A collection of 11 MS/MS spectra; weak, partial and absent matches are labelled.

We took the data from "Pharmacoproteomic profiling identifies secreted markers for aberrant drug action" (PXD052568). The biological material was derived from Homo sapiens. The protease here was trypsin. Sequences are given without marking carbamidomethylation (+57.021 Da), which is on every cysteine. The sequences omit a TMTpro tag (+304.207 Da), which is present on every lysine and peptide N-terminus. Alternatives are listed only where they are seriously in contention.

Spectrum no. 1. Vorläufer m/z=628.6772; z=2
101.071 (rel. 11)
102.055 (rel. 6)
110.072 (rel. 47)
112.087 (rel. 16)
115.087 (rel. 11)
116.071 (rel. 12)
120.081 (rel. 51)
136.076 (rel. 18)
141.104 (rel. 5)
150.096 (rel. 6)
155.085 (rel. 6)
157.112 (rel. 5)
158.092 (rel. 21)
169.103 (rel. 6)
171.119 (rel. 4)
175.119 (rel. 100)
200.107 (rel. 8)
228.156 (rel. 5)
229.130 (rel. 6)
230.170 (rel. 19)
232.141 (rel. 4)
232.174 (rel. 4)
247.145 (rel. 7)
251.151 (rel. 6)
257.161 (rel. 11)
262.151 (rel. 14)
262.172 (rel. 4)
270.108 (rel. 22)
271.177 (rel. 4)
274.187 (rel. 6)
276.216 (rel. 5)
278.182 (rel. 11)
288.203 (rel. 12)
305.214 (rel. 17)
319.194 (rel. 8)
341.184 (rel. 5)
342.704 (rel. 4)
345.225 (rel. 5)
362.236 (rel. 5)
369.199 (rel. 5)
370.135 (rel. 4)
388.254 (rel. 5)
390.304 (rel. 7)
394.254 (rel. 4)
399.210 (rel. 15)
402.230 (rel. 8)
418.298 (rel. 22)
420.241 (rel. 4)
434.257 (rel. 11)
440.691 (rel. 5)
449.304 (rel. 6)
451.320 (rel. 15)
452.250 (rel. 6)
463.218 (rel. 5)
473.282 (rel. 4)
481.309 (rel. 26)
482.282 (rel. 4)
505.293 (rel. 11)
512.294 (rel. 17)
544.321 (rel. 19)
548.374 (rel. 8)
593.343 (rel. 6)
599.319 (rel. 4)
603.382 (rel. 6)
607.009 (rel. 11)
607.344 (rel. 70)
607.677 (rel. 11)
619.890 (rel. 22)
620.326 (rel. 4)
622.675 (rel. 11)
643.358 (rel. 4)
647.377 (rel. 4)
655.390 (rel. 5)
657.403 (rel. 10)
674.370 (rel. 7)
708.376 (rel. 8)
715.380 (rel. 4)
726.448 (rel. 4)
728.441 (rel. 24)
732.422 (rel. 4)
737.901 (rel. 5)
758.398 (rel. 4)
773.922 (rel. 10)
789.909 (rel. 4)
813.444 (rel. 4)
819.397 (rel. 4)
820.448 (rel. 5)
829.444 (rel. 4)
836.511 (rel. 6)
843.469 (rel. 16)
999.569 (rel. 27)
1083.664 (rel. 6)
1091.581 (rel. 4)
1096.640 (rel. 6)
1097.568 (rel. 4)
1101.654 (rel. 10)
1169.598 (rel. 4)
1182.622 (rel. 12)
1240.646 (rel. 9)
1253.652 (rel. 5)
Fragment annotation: no assignments
Leading candidate: no confident match

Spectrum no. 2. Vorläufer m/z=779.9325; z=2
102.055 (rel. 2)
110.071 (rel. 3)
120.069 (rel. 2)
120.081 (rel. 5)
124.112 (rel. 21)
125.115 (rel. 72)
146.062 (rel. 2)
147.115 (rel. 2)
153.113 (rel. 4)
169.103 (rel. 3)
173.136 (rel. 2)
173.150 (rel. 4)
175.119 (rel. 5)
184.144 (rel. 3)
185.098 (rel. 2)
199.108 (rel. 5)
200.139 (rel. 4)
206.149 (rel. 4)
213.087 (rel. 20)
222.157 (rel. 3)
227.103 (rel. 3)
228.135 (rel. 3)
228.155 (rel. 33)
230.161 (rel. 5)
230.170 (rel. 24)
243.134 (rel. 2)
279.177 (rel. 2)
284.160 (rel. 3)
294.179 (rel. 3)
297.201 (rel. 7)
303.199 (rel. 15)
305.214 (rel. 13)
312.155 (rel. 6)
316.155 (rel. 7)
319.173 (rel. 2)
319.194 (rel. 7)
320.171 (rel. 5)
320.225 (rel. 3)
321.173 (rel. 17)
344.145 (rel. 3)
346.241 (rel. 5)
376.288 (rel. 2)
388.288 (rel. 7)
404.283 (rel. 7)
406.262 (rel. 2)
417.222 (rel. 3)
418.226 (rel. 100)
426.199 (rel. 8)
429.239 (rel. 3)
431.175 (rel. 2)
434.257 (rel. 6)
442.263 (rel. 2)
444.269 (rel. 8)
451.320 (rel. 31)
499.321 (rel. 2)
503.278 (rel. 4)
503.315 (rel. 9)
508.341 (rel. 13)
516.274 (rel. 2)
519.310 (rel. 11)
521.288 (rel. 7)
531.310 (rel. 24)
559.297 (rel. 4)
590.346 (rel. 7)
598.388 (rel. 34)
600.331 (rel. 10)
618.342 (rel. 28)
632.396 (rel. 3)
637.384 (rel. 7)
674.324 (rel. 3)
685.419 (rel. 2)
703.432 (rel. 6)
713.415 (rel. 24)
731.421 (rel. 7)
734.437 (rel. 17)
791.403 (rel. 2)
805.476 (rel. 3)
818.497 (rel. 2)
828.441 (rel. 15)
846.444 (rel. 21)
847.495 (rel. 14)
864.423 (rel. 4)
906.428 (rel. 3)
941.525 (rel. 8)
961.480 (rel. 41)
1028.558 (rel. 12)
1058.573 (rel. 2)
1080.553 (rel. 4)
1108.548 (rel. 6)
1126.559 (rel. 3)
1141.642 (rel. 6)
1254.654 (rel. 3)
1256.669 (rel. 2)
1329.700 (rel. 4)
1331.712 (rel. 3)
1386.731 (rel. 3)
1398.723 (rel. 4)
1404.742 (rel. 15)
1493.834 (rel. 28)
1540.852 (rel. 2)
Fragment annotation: no assignments
Leading candidate: no reliable match

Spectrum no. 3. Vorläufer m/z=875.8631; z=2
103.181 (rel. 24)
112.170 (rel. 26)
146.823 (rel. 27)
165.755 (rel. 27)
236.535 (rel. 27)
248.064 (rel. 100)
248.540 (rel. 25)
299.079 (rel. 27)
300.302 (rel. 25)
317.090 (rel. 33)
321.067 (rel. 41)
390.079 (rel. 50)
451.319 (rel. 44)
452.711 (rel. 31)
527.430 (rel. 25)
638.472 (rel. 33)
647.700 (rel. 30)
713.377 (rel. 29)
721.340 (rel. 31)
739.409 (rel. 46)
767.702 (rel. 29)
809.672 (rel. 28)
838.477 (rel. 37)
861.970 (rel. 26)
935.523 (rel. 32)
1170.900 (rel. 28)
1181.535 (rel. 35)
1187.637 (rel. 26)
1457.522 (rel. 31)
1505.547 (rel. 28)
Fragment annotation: no assignments
Leading candidate: no peptide assigned

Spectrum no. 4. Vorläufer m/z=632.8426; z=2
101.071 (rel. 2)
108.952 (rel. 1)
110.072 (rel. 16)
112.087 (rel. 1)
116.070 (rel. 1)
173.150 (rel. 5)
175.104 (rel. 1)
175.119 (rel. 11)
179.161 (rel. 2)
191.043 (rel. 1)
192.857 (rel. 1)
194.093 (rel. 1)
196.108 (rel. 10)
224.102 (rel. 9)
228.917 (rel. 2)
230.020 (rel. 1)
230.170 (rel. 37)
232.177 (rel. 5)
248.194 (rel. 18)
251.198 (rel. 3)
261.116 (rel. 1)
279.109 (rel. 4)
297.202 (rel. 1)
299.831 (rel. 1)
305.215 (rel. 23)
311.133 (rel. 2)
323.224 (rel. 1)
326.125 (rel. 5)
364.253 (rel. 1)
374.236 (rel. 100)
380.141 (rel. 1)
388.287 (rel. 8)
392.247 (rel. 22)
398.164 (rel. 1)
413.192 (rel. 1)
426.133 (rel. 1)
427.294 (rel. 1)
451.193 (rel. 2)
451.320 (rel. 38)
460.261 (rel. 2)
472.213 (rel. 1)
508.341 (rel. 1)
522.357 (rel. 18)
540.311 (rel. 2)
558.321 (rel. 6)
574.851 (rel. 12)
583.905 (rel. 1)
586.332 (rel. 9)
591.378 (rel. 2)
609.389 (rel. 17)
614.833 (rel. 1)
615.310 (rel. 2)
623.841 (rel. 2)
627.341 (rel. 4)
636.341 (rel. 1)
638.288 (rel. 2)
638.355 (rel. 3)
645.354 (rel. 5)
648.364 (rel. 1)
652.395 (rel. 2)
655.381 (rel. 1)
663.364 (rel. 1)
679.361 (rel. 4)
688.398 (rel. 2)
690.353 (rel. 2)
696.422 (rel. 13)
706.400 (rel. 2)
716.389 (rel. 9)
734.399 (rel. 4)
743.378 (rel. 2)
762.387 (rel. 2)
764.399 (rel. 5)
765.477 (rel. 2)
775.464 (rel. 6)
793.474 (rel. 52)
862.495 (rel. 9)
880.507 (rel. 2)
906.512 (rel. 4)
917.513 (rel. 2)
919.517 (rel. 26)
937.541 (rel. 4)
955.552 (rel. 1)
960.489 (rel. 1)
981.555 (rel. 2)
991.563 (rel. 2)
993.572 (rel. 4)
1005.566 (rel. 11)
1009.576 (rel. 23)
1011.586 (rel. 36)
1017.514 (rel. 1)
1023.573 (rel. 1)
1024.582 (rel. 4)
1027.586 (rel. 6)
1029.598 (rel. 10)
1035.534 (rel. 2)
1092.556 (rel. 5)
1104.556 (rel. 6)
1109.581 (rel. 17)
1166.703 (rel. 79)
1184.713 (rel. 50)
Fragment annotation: no assignments
Leading candidate: unidentified

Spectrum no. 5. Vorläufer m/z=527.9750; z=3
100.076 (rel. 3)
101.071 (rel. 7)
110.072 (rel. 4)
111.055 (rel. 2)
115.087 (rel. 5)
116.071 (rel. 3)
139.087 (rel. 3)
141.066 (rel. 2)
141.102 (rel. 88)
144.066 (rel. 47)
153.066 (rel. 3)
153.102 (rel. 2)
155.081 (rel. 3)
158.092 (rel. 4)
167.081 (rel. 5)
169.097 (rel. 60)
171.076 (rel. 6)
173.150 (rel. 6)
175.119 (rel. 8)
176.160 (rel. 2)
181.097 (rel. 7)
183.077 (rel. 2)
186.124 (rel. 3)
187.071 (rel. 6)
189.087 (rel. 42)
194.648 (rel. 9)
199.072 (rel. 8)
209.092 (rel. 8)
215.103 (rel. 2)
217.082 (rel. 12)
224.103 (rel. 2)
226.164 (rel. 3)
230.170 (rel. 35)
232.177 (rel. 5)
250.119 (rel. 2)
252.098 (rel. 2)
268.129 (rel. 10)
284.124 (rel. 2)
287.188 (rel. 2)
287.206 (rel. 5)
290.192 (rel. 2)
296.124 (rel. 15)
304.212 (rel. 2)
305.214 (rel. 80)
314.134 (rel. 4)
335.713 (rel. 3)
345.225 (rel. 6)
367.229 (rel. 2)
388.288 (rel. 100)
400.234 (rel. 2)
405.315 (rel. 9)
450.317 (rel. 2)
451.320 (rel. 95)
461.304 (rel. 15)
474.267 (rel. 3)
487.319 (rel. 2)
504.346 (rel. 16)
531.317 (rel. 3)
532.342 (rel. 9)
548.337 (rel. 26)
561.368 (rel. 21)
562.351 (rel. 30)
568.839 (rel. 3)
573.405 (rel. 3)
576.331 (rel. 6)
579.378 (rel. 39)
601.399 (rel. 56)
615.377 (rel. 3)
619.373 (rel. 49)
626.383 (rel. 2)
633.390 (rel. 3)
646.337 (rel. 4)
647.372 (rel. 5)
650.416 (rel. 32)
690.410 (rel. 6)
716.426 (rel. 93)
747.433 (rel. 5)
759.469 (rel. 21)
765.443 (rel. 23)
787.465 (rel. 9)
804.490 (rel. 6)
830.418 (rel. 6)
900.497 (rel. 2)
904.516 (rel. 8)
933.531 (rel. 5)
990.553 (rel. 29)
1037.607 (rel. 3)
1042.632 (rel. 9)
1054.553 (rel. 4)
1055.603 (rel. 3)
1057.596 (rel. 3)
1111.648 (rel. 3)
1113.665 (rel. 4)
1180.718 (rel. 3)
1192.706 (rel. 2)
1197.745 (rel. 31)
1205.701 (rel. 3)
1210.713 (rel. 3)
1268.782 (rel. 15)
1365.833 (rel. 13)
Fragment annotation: no assignments
Leading candidate: no peptide assigned

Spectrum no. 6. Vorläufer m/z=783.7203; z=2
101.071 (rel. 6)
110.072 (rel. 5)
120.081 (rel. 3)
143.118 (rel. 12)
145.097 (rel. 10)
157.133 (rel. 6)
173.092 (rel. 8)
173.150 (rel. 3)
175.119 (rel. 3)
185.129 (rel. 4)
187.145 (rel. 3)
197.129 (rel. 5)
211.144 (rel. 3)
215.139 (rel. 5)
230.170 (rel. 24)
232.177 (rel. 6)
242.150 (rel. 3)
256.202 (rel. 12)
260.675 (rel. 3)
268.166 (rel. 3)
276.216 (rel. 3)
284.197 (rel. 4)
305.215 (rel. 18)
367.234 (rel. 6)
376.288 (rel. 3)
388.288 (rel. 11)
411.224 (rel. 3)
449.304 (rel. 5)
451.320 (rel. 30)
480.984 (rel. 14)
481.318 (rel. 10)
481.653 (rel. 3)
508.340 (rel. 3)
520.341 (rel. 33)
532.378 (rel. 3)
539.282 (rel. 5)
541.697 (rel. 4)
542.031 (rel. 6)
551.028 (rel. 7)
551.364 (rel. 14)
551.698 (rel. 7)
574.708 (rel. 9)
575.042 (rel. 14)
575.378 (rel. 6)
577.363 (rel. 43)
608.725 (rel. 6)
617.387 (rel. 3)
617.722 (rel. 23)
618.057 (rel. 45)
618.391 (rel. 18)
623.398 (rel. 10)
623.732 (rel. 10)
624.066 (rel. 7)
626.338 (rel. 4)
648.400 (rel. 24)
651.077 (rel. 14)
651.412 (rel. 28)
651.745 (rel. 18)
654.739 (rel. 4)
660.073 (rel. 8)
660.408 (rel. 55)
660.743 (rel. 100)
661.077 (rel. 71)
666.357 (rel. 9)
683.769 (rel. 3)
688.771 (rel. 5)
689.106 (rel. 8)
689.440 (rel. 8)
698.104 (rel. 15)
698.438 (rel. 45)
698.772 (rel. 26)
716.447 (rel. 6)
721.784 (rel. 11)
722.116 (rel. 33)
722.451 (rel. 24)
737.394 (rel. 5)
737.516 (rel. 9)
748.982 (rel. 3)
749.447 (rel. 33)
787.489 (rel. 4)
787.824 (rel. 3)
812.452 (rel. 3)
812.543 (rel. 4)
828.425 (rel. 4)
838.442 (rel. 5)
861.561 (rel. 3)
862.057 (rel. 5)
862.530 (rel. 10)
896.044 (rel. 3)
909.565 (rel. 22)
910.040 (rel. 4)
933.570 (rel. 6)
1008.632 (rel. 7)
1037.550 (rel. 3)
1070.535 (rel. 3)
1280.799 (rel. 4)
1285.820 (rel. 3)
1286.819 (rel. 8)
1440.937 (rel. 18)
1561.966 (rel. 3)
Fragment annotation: no assignments
Leading candidate: no reliable match

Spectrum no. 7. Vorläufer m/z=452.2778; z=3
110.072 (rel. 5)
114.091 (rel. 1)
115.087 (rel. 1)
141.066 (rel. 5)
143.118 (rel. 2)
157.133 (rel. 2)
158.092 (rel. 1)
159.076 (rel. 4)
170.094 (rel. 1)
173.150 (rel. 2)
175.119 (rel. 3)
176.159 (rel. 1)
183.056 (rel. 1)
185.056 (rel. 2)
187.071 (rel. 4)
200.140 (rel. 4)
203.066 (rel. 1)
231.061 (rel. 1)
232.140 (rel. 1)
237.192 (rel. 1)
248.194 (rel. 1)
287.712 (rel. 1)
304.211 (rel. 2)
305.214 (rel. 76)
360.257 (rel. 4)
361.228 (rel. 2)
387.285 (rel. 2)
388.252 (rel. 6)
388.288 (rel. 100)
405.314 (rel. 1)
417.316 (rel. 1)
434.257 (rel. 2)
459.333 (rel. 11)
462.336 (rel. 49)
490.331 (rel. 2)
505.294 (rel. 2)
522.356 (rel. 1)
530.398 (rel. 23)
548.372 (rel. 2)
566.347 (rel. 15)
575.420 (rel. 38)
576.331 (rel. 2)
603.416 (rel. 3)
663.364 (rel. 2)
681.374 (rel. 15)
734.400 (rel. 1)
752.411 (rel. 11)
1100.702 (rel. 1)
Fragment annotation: no assignments
Leading candidate: unknown

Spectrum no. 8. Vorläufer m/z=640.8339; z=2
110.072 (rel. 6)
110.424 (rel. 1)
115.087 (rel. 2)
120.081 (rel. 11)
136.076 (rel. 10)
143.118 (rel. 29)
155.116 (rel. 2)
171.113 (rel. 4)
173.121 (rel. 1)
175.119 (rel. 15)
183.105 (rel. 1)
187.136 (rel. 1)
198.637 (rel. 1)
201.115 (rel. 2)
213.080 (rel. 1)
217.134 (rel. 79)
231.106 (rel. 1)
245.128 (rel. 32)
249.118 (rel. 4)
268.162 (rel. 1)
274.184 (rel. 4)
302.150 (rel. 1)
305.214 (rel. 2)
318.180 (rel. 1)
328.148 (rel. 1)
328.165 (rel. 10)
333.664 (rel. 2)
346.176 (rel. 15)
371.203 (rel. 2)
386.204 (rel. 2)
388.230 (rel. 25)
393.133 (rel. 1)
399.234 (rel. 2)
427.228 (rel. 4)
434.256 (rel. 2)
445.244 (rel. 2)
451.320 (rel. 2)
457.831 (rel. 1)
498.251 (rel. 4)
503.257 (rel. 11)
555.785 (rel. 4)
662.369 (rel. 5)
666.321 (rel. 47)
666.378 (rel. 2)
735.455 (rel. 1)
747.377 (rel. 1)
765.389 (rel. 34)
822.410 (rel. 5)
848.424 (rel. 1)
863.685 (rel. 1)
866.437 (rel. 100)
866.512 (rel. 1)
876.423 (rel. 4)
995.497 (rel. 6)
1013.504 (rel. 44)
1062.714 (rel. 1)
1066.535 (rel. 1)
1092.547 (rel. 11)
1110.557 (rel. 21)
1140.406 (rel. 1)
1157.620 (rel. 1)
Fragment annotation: no assignments
Leading candidate: no reliable match

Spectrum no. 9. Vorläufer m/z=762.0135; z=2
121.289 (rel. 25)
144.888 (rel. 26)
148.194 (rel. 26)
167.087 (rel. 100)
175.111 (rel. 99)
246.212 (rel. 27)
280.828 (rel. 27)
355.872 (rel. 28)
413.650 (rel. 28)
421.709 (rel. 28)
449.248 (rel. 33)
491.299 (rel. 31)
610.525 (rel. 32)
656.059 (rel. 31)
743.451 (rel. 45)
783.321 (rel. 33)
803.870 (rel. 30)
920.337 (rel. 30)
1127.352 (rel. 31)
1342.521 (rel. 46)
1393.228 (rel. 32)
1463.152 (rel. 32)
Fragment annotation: no assignments
Leading candidate: no reliable match

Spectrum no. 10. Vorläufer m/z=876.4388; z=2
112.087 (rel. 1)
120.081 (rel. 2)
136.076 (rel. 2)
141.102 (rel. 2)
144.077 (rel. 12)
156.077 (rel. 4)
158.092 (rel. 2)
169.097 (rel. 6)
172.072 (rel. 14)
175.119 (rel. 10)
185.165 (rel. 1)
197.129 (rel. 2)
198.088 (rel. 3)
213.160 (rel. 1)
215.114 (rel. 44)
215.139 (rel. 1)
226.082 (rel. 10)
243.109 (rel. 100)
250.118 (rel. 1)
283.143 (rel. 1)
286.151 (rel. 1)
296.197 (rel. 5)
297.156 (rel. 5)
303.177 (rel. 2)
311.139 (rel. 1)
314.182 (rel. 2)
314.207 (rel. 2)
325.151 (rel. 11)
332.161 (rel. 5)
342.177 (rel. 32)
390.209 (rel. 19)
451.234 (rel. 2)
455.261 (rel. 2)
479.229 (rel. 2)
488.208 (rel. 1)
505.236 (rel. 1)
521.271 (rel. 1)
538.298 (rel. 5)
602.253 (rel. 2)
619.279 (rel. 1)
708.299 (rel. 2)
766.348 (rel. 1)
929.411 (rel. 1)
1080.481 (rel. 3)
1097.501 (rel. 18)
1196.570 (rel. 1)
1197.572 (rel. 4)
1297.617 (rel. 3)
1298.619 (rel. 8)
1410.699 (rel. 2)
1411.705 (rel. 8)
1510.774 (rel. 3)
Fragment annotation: no assignments
Leading candidate: no reliable match

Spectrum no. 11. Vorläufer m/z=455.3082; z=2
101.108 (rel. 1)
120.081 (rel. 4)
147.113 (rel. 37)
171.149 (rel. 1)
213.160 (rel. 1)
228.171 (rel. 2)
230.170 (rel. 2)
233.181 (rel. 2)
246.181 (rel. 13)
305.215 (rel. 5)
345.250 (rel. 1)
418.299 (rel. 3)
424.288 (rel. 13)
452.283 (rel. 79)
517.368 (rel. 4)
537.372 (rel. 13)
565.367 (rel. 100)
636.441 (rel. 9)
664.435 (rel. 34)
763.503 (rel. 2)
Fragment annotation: no assignments
Leading candidate: unknown